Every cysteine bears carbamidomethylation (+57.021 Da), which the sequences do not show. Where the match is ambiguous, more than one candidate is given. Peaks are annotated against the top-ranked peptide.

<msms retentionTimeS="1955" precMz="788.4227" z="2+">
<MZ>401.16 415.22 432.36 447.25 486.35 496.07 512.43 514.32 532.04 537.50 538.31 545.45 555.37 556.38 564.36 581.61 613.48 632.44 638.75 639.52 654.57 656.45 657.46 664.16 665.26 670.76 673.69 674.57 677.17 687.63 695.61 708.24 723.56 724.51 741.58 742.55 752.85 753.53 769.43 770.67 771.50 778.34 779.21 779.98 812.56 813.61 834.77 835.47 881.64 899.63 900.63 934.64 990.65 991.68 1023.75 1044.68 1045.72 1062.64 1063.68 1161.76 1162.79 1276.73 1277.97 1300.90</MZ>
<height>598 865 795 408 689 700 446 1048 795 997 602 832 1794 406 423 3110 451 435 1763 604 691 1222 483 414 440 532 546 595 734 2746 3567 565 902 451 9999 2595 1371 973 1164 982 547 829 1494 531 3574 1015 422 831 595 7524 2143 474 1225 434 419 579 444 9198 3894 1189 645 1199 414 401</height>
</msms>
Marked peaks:
y3 432.36
y4 545.45
y6 741.58
y7 812.56
y8 899.63
y9 1062.64
y9++ 532.04
y10 1161.76
y10++ 581.61
y11 1276.73
y12++ 695.61
b4 415.22
b5 514.32
b8 835.47
y6-H2O 723.56
y8-H2O 881.64
y9-H2O 1044.68
a5 486.35
y6 isotope 742.55
y7 isotope 813.61
y8 isotope 900.63
y9 isotope 1063.68
y10 isotope 1162.79
First choice: GEIDVYSAPVLREK
Confidence in the match: very strong, 99%
Competing matches: none found
Theoretical neutral mass: 1574.8304 Da
Precursor error: +0.3 ppm
Cleavages seen: 9 of 13
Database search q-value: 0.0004
Protein match: Anti-sigma-B factor antagonist (rsbV, P17903)
Position in protein: 20-33

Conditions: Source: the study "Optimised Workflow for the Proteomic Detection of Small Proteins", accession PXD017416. Organism: Bacillus subtilis subsp. subtilis str. 168. The protease here was trypsin. The data were collected using CID fragmentation. Fragment masses are of low resolution, good to about 0.5 m/z.